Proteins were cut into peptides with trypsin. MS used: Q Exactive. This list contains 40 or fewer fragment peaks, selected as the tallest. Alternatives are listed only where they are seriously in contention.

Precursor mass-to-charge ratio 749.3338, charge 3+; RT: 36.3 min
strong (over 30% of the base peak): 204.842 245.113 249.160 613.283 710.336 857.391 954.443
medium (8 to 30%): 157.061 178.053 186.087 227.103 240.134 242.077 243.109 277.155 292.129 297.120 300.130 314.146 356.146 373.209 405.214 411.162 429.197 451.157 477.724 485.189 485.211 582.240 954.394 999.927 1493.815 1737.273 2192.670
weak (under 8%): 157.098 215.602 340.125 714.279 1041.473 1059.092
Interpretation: LYQGQGGGQGGDSSPPEEEKPE
Match probability: 0.90
Could also be: nothing close
PTMs: none
Calculated mass: 2244.9771 Da
Matched intensity: 70%
Backbone bonds with an ion: 7 of 21
Specificity: one end was not made by the enzyme
Peak annotations: 245.113 (y2+) | 710.336 (int PPEEEK) | 954.443 (y8+) | 249.160 (a2+) | 857.391 (y7+) | 613.283 (y5-H2O+) | 477.724 (y8++) | 277.155 (b2+) | 485.189 (int PEEE) | 186.087 (int QG) | 429.197 (y7++) | 314.146 (int QGQ) | 405.214 (b3+) | 582.240 (int PPEEE) | 373.209 (y3+) | 227.103 (y2-H2O+) | 243.109 (int GQG) | 300.130 (int GQGG) | 292.129 (int YQ) | 356.146 (int PEE) | 1041.473 (y9+)